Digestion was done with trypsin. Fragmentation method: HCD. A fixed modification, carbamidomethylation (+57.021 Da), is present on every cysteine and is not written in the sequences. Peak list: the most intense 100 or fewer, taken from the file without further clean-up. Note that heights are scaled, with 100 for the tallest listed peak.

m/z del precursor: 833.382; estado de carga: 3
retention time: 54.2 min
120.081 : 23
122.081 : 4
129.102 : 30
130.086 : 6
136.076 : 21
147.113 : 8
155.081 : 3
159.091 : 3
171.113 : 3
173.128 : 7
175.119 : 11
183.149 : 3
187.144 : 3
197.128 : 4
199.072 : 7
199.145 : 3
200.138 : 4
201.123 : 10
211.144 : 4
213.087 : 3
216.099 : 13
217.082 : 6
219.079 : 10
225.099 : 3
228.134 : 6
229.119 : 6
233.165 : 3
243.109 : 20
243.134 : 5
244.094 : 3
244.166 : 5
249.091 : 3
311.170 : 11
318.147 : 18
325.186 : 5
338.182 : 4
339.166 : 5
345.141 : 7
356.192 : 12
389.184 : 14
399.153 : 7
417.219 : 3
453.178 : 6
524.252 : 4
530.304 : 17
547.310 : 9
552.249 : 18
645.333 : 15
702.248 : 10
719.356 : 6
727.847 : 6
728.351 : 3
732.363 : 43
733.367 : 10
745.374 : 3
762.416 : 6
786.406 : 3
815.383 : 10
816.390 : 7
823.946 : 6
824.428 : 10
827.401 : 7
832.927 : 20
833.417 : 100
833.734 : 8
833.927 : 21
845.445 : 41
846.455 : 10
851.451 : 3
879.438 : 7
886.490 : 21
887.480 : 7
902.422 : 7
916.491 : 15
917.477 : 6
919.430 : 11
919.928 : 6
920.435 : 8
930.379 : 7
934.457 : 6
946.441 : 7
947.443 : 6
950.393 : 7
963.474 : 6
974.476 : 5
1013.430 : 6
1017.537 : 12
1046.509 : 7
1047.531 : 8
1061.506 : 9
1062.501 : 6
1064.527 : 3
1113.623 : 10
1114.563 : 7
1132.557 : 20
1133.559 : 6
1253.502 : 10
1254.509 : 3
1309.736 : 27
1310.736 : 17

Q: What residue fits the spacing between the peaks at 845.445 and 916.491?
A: The distance between the peaks is 71.046, which fits the residue mass of alanine (A), 71.037.

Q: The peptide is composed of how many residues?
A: Its length is 23 residues.

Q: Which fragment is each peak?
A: 175.119 = y1, 417.219 = y3, 530.304 = y4, 645.333 = y5, 732.363 = y6, 845.445 = y7, 916.491 = y8, 1017.537 = y9, 1132.557 = y10, 219.079 = b2, 318.147 = b3, 389.184 = b4, 552.249 = b5, 950.393 = b9, 1253.502 = b12, 1114.563 = y10-H2O, 155.081 = b2-CH4SO, 325.186 = b4-CH4SO, 524.252 = a5, 356.192 = internal LNQ, 399.153 = internal PDAD, 136.076 = immonium Y, 733.367 = y6 13C, 846.455 = y7 13C, 1133.559 = y10 13C, 1254.509 = b12 13C

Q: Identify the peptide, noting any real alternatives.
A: M(+15.99)AVAYPDADTSDIDTAISN(+0.98)LNQR
Match probability: 99%

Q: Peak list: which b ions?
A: b2, b3, b4, b5, b9 and b12.

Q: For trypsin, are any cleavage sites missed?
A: Count: 0.